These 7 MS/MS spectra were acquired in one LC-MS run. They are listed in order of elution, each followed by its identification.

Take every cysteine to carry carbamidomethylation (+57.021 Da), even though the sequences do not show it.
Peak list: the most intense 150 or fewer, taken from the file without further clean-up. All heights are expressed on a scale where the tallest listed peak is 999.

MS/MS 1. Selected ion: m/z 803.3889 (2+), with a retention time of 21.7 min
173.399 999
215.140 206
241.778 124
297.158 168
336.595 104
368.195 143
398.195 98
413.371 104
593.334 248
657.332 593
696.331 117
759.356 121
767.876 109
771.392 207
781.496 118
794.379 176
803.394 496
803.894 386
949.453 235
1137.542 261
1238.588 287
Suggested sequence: APAQTGQASHPPM(ox)TPV
How sure: 0.85
Mods: oxidation on M13
Cleavages seen: 5 of 15
Source protein: Succinate-acetate/proton symporter SatP (satP, A0A0D8FSR3)
Neutral mass: 1604.763 Da
Peak assignments: 215.140 is y2+, 297.158 is internal PAQ, 368.195 is b4+, 593.334 is y6-CH4SO+, 657.332 is y6+, 696.331 is b14++, 759.356 is y15-NH3++, 767.876 is y15++, 771.392 is p-CH4SO++, 803.394 is p++, 803.894 is p++ iso1, 949.453 is b10+, 1137.542 is y11+, 1238.588 is y12+

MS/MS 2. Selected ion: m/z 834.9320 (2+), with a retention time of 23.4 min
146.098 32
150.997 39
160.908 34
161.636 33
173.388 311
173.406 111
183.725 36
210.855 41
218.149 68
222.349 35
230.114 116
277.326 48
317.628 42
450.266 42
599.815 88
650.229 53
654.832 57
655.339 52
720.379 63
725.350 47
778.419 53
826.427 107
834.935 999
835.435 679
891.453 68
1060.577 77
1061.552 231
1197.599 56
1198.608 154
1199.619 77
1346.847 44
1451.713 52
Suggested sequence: TQIQHGISEGSLAQ(deam)AK
How sure: 0.85
Mods: deamidation on Q14
Cleavages seen: 5 of 15
Source protein: Serine/threonine phosphatase stp (stp2, A0A0D8FTE3)
Neutral mass: 1667.849 Da
Peak assignments: 218.149 is y2+, 230.114 is b2+, 599.815 is y12++, 654.832 is y13-H2O++, 655.339 is y13-H2O++ iso1, 720.379 is y14++, 778.419 is b7+, 826.427 is p-NH3++, 834.935 is p++, 835.435 is p++ iso1, 891.453 is y9+, 1061.552 is y11+, 1198.608 is y12+, 1199.619 is y12+ iso1, 1451.713 is b14+

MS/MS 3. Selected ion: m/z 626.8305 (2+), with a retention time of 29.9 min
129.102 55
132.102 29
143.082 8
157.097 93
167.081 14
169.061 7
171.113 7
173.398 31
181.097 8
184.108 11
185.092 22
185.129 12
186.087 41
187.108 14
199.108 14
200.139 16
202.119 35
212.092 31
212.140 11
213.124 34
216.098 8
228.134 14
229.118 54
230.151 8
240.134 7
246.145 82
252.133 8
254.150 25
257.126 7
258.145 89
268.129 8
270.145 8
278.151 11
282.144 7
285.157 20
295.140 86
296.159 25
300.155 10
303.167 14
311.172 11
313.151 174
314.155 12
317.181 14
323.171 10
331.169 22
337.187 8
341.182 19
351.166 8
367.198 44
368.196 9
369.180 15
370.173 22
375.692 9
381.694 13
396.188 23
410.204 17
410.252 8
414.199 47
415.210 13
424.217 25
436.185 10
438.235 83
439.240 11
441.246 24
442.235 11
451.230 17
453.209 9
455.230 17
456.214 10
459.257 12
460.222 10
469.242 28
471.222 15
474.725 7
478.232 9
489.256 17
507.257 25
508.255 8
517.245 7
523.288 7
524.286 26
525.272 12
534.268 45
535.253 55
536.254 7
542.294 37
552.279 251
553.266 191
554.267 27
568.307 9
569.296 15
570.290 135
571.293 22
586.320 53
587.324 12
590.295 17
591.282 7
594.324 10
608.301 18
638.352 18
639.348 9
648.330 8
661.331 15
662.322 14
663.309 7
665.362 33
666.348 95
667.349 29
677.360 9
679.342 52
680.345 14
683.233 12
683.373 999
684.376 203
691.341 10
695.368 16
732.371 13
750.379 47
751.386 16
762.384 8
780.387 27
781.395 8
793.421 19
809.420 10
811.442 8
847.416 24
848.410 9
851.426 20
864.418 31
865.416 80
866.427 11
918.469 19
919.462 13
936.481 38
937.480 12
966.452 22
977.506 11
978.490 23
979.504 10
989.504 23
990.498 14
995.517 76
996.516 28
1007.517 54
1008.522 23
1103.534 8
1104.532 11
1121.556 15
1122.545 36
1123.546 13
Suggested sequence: GVTPSQPPTAANL
How sure: 0.99
Mods: none
Cleavages seen: 8 of 12
Source protein: Uncharacterized protein (FEAC_00890, A0A0D8FYY8)
Neutral mass: 1251.646 Da
Peak assignments: 129.102 is a2+, 132.102 is y1+, 143.082 is internal AA, 157.097 is b2+, 167.081 is internal PS-H2O, 171.113 is internal TP-CO, 181.097 is internal TP-H2O, 185.092 is internal PS, 186.087 is internal AN, 199.108 is internal TP, 216.098 is internal SQ, 228.134 is y2-H2O+, 229.118 is y2-NH3+, 230.151 is a3+, 240.134 is b3-H2O+, 246.145 is y2+, 252.133 is internal PTA-H2O, 257.126 is internal AAN, 258.145 is b3+, 270.145 is internal PTA, 278.151 is internal PPT-H2O, 295.140 is internal PSQ-H2O, 296.159 is internal PPT, 300.155 is y3-NH3+, 313.151 is internal PSQ, 314.155 is internal PSQ iso1, 317.181 is y3+, 323.171 is internal QPP, 337.187 is b4-H2O+, 341.182 is internal PTAA, 367.198 is internal PPTA, 410.204 is internal PSQP, 414.199 is internal TPSQ, 424.217 is b5-H2O+, 438.235 is internal PPTAA, 439.240 is internal PPTAA iso1, 442.235 is b5+, 507.257 is internal PSQPP, 542.294 is a6+, 552.279 is b6-H2O+, 553.266 is b6-NH3+, 554.267 is b6-NH3+ iso1, 568.307 is y6-H2O+, 569.296 is y6-NH3+, 570.290 is b6+, 571.293 is b6+ iso1, 586.320 is y6+, 587.324 is y6+ iso1, 608.301 is internal PSQPPT, 665.362 is y7-H2O+, 666.348 is y7-NH3+, 667.349 is y7-NH3+ iso1, 683.373 is y7+, 684.376 is y7+ iso1, 793.421 is y8-H2O+, 918.469 is b10-H2O+, 936.481 is b10+, 937.480 is b10+ iso1, 977.506 is y10-H2O+, 978.490 is y10-NH3+, 989.504 is b11-H2O+, 995.517 is y10+, 996.516 is y10+ iso1, 1007.517 is b11+, 1008.522 is b11+ iso1, 1104.532 is b12-NH3+, 1121.556 is b12+

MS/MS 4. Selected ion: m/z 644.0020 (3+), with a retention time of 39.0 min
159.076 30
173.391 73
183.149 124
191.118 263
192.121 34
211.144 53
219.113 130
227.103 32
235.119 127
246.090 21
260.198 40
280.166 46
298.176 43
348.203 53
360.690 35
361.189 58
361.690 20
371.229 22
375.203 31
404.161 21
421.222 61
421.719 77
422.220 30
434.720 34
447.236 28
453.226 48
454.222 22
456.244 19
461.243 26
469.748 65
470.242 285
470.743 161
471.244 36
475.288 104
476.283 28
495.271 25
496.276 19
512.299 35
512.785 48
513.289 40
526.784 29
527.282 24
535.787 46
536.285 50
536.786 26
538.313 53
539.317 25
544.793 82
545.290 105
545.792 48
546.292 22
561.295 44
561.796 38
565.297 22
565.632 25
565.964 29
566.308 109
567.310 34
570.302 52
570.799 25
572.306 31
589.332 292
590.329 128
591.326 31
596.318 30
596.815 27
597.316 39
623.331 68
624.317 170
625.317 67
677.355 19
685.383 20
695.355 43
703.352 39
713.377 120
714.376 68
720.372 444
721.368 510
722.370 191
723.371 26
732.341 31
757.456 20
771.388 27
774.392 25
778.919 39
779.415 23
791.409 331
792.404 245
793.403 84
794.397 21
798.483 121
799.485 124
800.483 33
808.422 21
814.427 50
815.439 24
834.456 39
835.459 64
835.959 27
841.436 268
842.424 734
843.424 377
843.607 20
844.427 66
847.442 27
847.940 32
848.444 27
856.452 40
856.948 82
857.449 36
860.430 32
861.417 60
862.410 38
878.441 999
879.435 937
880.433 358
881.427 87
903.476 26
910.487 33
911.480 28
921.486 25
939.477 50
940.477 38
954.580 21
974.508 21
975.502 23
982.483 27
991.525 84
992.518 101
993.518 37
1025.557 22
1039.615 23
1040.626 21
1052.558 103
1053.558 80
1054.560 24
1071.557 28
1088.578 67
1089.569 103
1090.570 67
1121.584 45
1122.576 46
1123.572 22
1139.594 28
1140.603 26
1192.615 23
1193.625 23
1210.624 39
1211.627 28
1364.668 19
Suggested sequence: AFPHIFQ(deam)PLSAMNSQIK
How sure: 0.98
Mods: deamidation on Q7
Cleavages seen: 12 of 16
Source protein: Uncharacterized protein (FEAC_18960, A0A0D8FVY4)
Neutral mass: 1928.984 Da
Peak assignments: 159.076 is internal SA, 183.149 is internal PL-CO, 191.118 is a2+, 192.121 is a2+ iso1, 211.144 is internal PL, 219.113 is b2+, 227.103 is internal Q(deam)P, 235.119 is internal PH, 246.090 is internal MN, 260.198 is y2+, 280.166 is internal PLS-H2O, 298.176 is internal PLS, 348.203 is internal PHI, 360.690 is y6++, 371.229 is y3-NH3+, 404.161 is internal SAMN, 421.719 is b7++, 422.220 is b7++ iso1, 453.226 is b4+, 470.242 is b8++, 470.743 is b8++ iso1, 471.244 is b8++ iso2, 475.288 is y4+, 495.271 is internal FPHI, 526.784 is b9++, 527.282 is b9++ iso1, 535.787 is y10-H2O++, 536.285 is y10-NH3++, 536.786 is y10-NH3++ iso1, 538.313 is a5+, 539.317 is a5+ iso1, 544.793 is y10++, 545.290 is y10++ iso1, 545.792 is y10++ iso2, 546.292 is y10++ iso3, 561.295 is b10-H2O++, 561.796 is b10-H2O++ iso1, 566.308 is b5+, 567.310 is b5+ iso1, 570.302 is b10++, 570.799 is b10++ iso1, 572.306 is y5-NH3+, 589.332 is y5+, 624.317 is internal PHIFQ(deam), 625.317 is internal PHIFQ(deam) iso1, 685.383 is a6+, 703.352 is y6-NH3+, 713.377 is b6+, 714.376 is b6+ iso1, 720.372 is y6+, 721.368 is internal PHIFQ(deam)P, 722.370 is internal PHIFQ(deam)P iso1, 723.371 is internal PHIFQ(deam)P iso2, 791.409 is y7+, 814.427 is a7+, 842.424 is b7+, 843.424 is b7+ iso1, 844.427 is b7+ iso2, 847.442 is y15-H2O++, 847.940 is y15-NH3++, 848.444 is y15-NH3++ iso1, 856.452 is y15++, 860.430 is y8-H2O+, 861.417 is y8-NH3+, 878.441 is y8+, 911.480 is a8+, 939.477 is b8+, 940.477 is b8+ iso1, 974.508 is y9-NH3+, 991.525 is y9+, 1052.558 is b9+, 1053.558 is b9+ iso1, 1054.560 is b9+ iso2, 1071.557 is y10-NH3+, 1088.578 is y10+, 1121.584 is b10-H2O+, 1139.594 is b10+, 1140.603 is b10+ iso1, 1192.615 is b11-H2O+, 1193.625 is b11-H2O+ iso1, 1210.624 is b11+, 1211.627 is b11+ iso1

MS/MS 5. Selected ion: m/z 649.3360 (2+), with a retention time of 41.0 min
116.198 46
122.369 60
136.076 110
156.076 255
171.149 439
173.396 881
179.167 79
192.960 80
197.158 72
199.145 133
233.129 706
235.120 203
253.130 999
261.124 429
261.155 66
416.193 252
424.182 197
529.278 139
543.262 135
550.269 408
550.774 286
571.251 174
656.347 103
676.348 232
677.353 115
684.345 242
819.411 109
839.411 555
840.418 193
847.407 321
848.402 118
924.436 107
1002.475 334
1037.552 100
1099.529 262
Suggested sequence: VVPYYFLYPH
How sure: 0.99
Mods: none
Cleavages seen: 8 of 9
Source protein: Uncharacterized protein (FEAC_13880, A0A0D8FUV0)
Neutral mass: 1296.657 Da
Peak assignments: 136.076 is imm(Y), 156.076 is y1+, 171.149 is a2+, 199.145 is b2+, 233.129 is internal PY-CO, 235.120 is y2-H2O+, 253.130 is y2+, 261.124 is internal PY, 416.193 is y3+, 529.278 is y4+, 550.269 is y8++, 550.774 is y8++ iso1, 676.348 is y5+, 677.353 is y5+ iso1, 684.345 is internal PYYFL, 839.411 is y6+, 840.418 is y6+ iso1, 847.407 is internal PYYFLY, 1002.475 is y7+, 1099.529 is y8+

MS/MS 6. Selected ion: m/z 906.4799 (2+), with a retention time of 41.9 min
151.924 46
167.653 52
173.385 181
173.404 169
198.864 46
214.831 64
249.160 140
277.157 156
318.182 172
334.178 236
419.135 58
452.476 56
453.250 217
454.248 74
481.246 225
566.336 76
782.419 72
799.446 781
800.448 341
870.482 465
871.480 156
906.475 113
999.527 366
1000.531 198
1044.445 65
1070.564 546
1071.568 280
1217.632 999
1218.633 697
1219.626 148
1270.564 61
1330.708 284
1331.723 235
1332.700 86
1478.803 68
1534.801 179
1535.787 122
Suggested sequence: YLGFIFAEAPGQAGTLR picked at isotope +1
How sure: 0.99
Mods: none
Cleavages seen: 8 of 16
Source protein: Alanine-anticapsin ligase BacD (bacD, A0A0D8FU56)
Neutral mass: 1810.945 Da (M+1 peak)
Peak assignments: 249.160 is a2+, 277.157 is b2+, 318.182 is internal LGF, 334.178 is b3+, 453.250 is a4+, 481.246 is b4+, 782.419 is y8-NH3+, 799.446 is y8+, 800.448 is y8+ iso1, 870.482 is y9+, 871.480 is y9+ iso1, 999.527 is y10+, 1000.531 is y10+ iso1, 1070.564 is y11+, 1071.568 is y11+ iso1, 1217.632 is y12+, 1218.633 is y12+ iso1, 1219.626 is y12+ iso2, 1330.708 is y13+, 1534.801 is y15+

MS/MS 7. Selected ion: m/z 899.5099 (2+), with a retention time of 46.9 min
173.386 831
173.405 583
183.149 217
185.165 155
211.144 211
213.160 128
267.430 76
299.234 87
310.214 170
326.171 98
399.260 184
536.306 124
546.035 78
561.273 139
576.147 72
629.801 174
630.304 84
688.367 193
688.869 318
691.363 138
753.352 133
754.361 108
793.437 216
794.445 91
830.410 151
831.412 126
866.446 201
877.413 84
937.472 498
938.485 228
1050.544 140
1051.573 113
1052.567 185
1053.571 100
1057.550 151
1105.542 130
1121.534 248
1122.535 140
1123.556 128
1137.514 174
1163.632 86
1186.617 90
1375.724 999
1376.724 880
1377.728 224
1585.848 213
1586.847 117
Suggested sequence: VLPLPDLIAIQTDSFR
How sure: 0.99
Mods: none
Cleavages seen: 8 of 15
Source protein: DNA-directed RNA polymerase subunit beta (rpoB, A0A0D8FWV3)
Neutral mass: 1797.005 Da
Peak assignments: 185.165 is a2+, 213.160 is b2+, 310.214 is b3+, 326.171 is internal LPD, 536.306 is internal PLPDL, 688.367 is y12++, 688.869 is y12++ iso1, 753.352 is y6+, 754.361 is y6+ iso1, 793.437 is y14++, 866.446 is y7+, 937.472 is y8+, 1050.544 is y9+, 1163.632 is y10+, 1375.724 is y12+, 1376.724 is y12+ iso1, 1377.728 is y12+ iso2, 1585.848 is y14+, 1586.847 is y14+ iso1

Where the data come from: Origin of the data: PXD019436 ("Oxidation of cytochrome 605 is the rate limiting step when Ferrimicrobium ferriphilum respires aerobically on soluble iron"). The sample comes from Ferrimicrobium acidiphilum DSM 19497. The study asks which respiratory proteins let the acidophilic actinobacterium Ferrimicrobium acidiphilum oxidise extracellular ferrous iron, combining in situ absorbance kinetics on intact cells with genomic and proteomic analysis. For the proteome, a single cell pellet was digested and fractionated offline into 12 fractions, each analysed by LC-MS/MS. Proteins were digested with trypsin. For these measurements the instrument was Orbitrap Fusion and fragmentation was done by HCD.